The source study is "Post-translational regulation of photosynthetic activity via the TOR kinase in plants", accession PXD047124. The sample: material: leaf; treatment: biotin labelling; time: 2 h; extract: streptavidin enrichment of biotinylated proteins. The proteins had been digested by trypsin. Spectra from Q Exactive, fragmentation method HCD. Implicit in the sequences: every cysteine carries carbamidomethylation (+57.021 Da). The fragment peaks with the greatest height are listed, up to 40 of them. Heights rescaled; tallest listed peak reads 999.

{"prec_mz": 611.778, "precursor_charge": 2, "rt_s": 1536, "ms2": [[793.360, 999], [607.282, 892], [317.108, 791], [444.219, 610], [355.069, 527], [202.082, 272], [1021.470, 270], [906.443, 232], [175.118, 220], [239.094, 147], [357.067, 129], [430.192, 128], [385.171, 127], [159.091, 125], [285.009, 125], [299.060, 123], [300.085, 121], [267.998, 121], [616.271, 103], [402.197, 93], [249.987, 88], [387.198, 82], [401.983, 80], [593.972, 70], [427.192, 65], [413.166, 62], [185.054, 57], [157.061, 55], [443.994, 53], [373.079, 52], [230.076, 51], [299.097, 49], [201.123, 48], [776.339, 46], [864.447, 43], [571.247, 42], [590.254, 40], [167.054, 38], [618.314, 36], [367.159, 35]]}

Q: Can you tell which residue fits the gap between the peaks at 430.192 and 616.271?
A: The spacing of 186.079 matches tryptophan (W), whose residue mass is 186.079.

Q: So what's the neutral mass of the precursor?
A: It comes to 1221.541 Da, via (m/z − 1.00728) × 2.

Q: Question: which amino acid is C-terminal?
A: Arginine (R)

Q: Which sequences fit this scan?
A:
- ASSSPWYGPDR (secure, 99%)

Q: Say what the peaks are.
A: y6 = 793.360, y5 = 607.282, y4 = 444.219, y1 = 175.118, b5 = 430.192, Imm-W = 159.091, b6 = 616.271, a5 = 402.197, y3 = 387.198, y4-NH3 = 427.192, y6-NH3 = 776.339, y5-NH3 = 590.254

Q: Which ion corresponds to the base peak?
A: The signal at m/z 793.360 corresponds to y6, namely the last 6 residues (WYGPDR), charge 1+.

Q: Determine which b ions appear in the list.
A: b5 and b6.

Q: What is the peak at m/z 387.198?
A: The m/z 387.198 peak is y3, meaning the last 3 residues (PDR), charge 1+.